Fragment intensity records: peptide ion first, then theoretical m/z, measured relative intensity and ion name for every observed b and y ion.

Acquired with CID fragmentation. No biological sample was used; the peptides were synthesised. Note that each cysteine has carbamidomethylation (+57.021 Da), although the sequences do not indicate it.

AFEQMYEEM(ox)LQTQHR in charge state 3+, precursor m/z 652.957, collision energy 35
m/z=219.113 I=6.0 ann=b2
m/z=348.155 I=3.0 ann=b3
m/z=476.214 I=3.0 ann=b4
m/z=529.756 I=3.0 ann=y8++
m/z=594.277 I=8.0 ann=y9++
m/z=607.254 I=6.0 ann=b5
m/z=675.809 I=32.0 ann=y10++
m/z=741.329 I=19.0 ann=y11++
m/z=770.318 I=1.0 ann=b6
m/z=805.359 I=36.0 ann=y12++
m/z=869.880 I=100.0 ann=y13++
m/z=943.414 I=2.0 ann=y14++

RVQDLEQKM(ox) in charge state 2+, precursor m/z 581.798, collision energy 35
m/z=166.053 I=1.9 ann=y1
m/z=256.177 I=1.9 ann=b2
m/z=294.148 I=15.4 ann=y2
m/z=371.198 I=3.8 ann=b6++
m/z=384.235 I=11.5 ann=b3
m/z=422.207 I=17.3 ann=y3
m/z=499.262 I=78.9 ann=b4
m/z=551.249 I=7.7 ann=y4
m/z=612.346 I=32.7 ann=b5
m/z=664.333 I=34.6 ann=y5
m/z=741.389 I=100.0 ann=b6
m/z=779.360 I=3.8 ann=y6
m/z=869.448 I=98.1 ann=b7
m/z=997.543 I=40.4 ann=b8

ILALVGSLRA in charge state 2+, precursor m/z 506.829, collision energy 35
m/z=227.175 I=21.0 ann=b2
m/z=246.156 I=8.0 ann=y2
m/z=298.213 I=24.0 ann=b3
m/z=358.227 I=1.0 ann=y7++
m/z=359.240 I=10.0 ann=y3
m/z=393.745 I=8.0 ann=y8++
m/z=411.297 I=37.0 ann=b4
m/z=446.272 I=25.0 ann=y4
m/z=450.287 I=11.0 ann=y9++
m/z=462.305 I=100.0 ann=b9++
m/z=503.294 I=9.0 ann=y5
m/z=567.386 I=15.0 ann=b6
m/z=602.362 I=55.0 ann=y6
m/z=654.419 I=5.0 ann=b7
m/z=715.446 I=18.0 ann=y7
m/z=767.503 I=5.0 ann=b8
m/z=786.483 I=60.0 ann=y8
m/z=899.567 I=2.0 ann=y9

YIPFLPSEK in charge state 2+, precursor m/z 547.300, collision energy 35
m/z=277.155 I=25.0 ann=b2
m/z=409.226 I=100.0 ann=y7++
m/z=460.240 I=2.0 ann=y4
m/z=634.360 I=1.0 ann=b5
m/z=720.393 I=1.0 ann=y6
m/z=817.445 I=78.0 ann=y7
m/z=818.445 I=14.0 ann=b7

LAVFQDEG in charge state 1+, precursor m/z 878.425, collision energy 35
m/z=284.197 I=3.0 ann=b3
m/z=431.265 I=7.0 ann=b4
m/z=448.167 I=17.0 ann=y4
m/z=559.324 I=29.0 ann=b5
m/z=595.236 I=56.0 ann=y5
m/z=674.351 I=52.0 ann=b6
m/z=694.304 I=30.0 ann=y6
m/z=765.341 I=3.0 ann=y7
m/z=803.393 I=100.0 ann=b7

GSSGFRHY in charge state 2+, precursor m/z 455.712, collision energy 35
m/z=145.061 I=3.0 ann=b2
m/z=182.081 I=15.0 ann=y1
m/z=311.658 I=3.0 ann=y4++
m/z=319.140 I=10.0 ann=y2
m/z=340.169 I=22.0 ann=y5++
m/z=365.175 I=55.0 ann=b7++
m/z=383.685 I=100.0 ann=y6++
m/z=427.201 I=24.0 ann=y7++
m/z=436.183 I=1.0 ann=b5
m/z=475.241 I=15.0 ann=y3
m/z=592.284 I=13.0 ann=b6
m/z=622.310 I=14.0 ann=y4
m/z=679.331 I=32.0 ann=y5
m/z=729.343 I=28.0 ann=b7
m/z=766.363 I=19.0 ann=y6

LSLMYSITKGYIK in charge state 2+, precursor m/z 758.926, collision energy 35
m/z=260.197 I=6.0 ann=y2
m/z=314.207 I=14.0 ann=b3
m/z=411.758 I=1.0 ann=y7++
m/z=423.260 I=5.0 ann=y3
m/z=445.248 I=5.0 ann=b4
m/z=455.274 I=3.0 ann=y8++
m/z=480.282 I=27.0 ann=y4
m/z=519.289 I=1.0 ann=b9++
m/z=536.805 I=12.0 ann=y9++
m/z=547.799 I=2.0 ann=b10++
m/z=602.326 I=36.0 ann=y10++
m/z=608.377 I=21.0 ann=y5
m/z=629.331 I=3.0 ann=b11++
m/z=658.868 I=71.0 ann=y11++
m/z=685.873 I=6.0 ann=b12++
m/z=695.343 I=12.0 ann=b6
m/z=702.384 I=54.0 ann=y12++
m/z=709.424 I=46.0 ann=y6
m/z=808.427 I=3.0 ann=b7
m/z=822.508 I=30.0 ann=y7
m/z=909.540 I=98.0 ann=y8
m/z=1037.570 I=4.0 ann=b9
m/z=1072.604 I=100.0 ann=y9
m/z=1094.591 I=7.0 ann=b10
m/z=1203.644 I=30.0 ann=y10
m/z=1257.655 I=22.0 ann=b11
m/z=1316.728 I=6.0 ann=y11
m/z=1370.739 I=20.0 ann=b12

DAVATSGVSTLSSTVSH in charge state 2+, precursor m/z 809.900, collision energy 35
m/z=243.109 I=4.0 ann=y2
m/z=286.140 I=5.0 ann=b3
m/z=342.177 I=5.0 ann=y3
m/z=357.177 I=6.0 ann=b4
m/z=416.214 I=1.0 ann=y8++
m/z=443.225 I=11.0 ann=y4
m/z=458.225 I=7.0 ann=b5
m/z=509.264 I=3.0 ann=y10++
m/z=530.257 I=39.0 ann=y5
m/z=545.257 I=5.0 ann=b6
m/z=581.291 I=6.0 ann=y12++
m/z=602.278 I=7.0 ann=b7
m/z=617.289 I=63.0 ann=y6
m/z=631.815 I=2.0 ann=y13++
m/z=667.333 I=12.0 ann=y14++
m/z=701.346 I=39.0 ann=b8
m/z=716.868 I=14.0 ann=y15++
m/z=730.373 I=25.0 ann=y7
m/z=752.386 I=8.0 ann=y16++
m/z=788.378 I=23.0 ann=b9
m/z=831.421 I=29.0 ann=y8
m/z=889.426 I=5.0 ann=b10
m/z=918.453 I=100.0 ann=y9
m/z=1002.510 I=20.0 ann=b11
m/z=1017.521 I=17.0 ann=y10
m/z=1074.543 I=35.0 ann=y11
m/z=1089.542 I=31.0 ann=b12
m/z=1161.575 I=30.0 ann=y12
m/z=1176.574 I=5.0 ann=b13
m/z=1262.622 I=19.0 ann=y13
m/z=1277.622 I=3.0 ann=b14
m/z=1333.659 I=12.0 ann=y14
m/z=1376.690 I=1.0 ann=b15
m/z=1463.722 I=3.0 ann=b16

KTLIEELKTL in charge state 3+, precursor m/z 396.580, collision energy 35
m/z=132.102 I=5.0 ann=y1
m/z=228.663 I=17.0 ann=b4++
m/z=230.150 I=3.0 ann=b2
m/z=233.150 I=11.0 ann=y2
m/z=237.668 I=11.0 ann=y4++
m/z=293.184 I=94.0 ann=b5++
m/z=302.189 I=19.0 ann=y5++
m/z=343.234 I=42.0 ann=b3
m/z=357.705 I=52.0 ann=b6++
m/z=361.245 I=37.0 ann=y3
m/z=366.711 I=39.0 ann=y6++
m/z=414.247 I=28.0 ann=b7++
m/z=423.253 I=6.0 ann=y7++
m/z=456.318 I=100.0 ann=b4
m/z=474.329 I=58.0 ann=y4
m/z=478.295 I=17.0 ann=b8++
m/z=479.795 I=7.0 ann=y8++
m/z=528.819 I=26.0 ann=b9++
m/z=530.318 I=4.0 ann=y9++
m/z=585.361 I=45.0 ann=b5
m/z=603.371 I=73.0 ann=y5
m/z=714.403 I=29.0 ann=b6
m/z=732.414 I=6.0 ann=y6
m/z=827.487 I=2.0 ann=b7

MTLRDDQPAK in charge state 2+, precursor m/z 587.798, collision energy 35
m/z=218.150 I=3.0 ann=y2
m/z=315.203 I=20.0 ann=y3
m/z=430.700 I=3.0 ann=b7++
m/z=443.261 I=16.0 ann=y4
m/z=471.754 I=3.0 ann=y8++
m/z=479.227 I=5.0 ann=b8++
m/z=502.281 I=4.0 ann=b4
m/z=514.745 I=2.0 ann=b9++
m/z=522.278 I=3.0 ann=y9++
m/z=558.288 I=17.0 ann=y5
m/z=617.308 I=23.0 ann=b5
m/z=673.315 I=4.0 ann=y6
m/z=732.334 I=100.0 ann=b6
m/z=829.416 I=2.0 ann=y7
m/z=860.393 I=59.0 ann=b7
m/z=942.500 I=2.0 ann=y8
m/z=1028.483 I=26.0 ann=b9

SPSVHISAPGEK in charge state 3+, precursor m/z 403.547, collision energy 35
m/z=147.113 I=3.4 ann=y1
m/z=185.092 I=32.2 ann=b2
m/z=215.618 I=10.2 ann=y4++
m/z=254.629 I=5.1 ann=b5++
m/z=272.124 I=5.1 ann=b3
m/z=311.171 I=8.5 ann=b6++
m/z=333.177 I=1.7 ann=y3
m/z=351.195 I=18.6 ann=y7++
m/z=354.687 I=3.4 ann=b7++
m/z=390.206 I=10.2 ann=b8++
m/z=419.725 I=23.7 ann=y8++
m/z=430.230 I=15.3 ann=y4
m/z=469.259 I=11.9 ann=y9++
m/z=501.267 I=8.5 ann=y5
m/z=508.251 I=11.9 ann=b5
m/z=512.775 I=100.0 ann=y10++
m/z=531.764 I=1.7 ann=b11++
m/z=561.301 I=27.1 ann=y11++
m/z=588.299 I=32.2 ann=y6
m/z=701.383 I=10.2 ann=y7
m/z=779.405 I=3.4 ann=b8

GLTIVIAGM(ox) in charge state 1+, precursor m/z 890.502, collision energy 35
m/z=272.160 I=1.8 ann=b3
m/z=294.112 I=7.0 ann=y3
m/z=385.245 I=8.8 ann=b4
m/z=407.196 I=57.9 ann=y4
m/z=484.313 I=50.9 ann=b5
m/z=506.264 I=33.3 ann=y5
m/z=597.397 I=86.0 ann=b6
m/z=619.348 I=10.5 ann=y6
m/z=668.434 I=100.0 ann=b7
m/z=720.396 I=10.5 ann=y7
m/z=725.456 I=73.7 ann=b8

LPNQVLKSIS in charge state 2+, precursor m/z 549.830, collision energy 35
m/z=211.144 I=4.8 ann=b2
m/z=219.134 I=4.8 ann=y2
m/z=274.176 I=1.6 ann=y5++
m/z=306.166 I=3.2 ann=y3
m/z=323.710 I=1.6 ann=y6++
m/z=325.187 I=3.2 ann=b3
m/z=397.250 I=7.9 ann=b7++
m/z=434.261 I=27.0 ann=y4
m/z=440.766 I=36.5 ann=b8++
m/z=444.761 I=6.3 ann=y8++
m/z=453.246 I=12.7 ann=b4
m/z=493.287 I=100.0 ann=y9++
m/z=497.308 I=49.2 ann=b9++
m/z=552.314 I=6.3 ann=b5
m/z=646.413 I=17.5 ann=y6
m/z=665.398 I=54.0 ann=b6
m/z=774.472 I=6.3 ann=y7
m/z=793.493 I=30.2 ann=b7
m/z=880.525 I=22.2 ann=b8
m/z=888.515 I=12.7 ann=y8
m/z=985.568 I=4.8 ann=y9
m/z=993.609 I=6.3 ann=b9

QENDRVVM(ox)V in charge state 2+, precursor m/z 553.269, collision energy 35
m/z=258.108 I=4.3 ann=b2
m/z=265.122 I=84.8 ann=y2
m/z=364.190 I=22.8 ann=y3
m/z=371.678 I=1.1 ann=b6++
m/z=372.151 I=1.1 ann=b3
m/z=421.212 I=3.3 ann=b7++
m/z=424.718 I=2.2 ann=y7++
m/z=463.258 I=8.7 ann=y4
m/z=487.178 I=21.7 ann=b4
m/z=489.240 I=1.1 ann=y8++
m/z=494.729 I=100.0 ann=b8++
m/z=619.360 I=6.5 ann=y5
m/z=643.279 I=2.2 ann=b5
m/z=734.387 I=3.3 ann=y6
m/z=742.348 I=14.1 ann=b6
m/z=841.416 I=51.1 ann=b7
m/z=848.429 I=15.2 ann=y7
m/z=977.472 I=1.1 ann=y8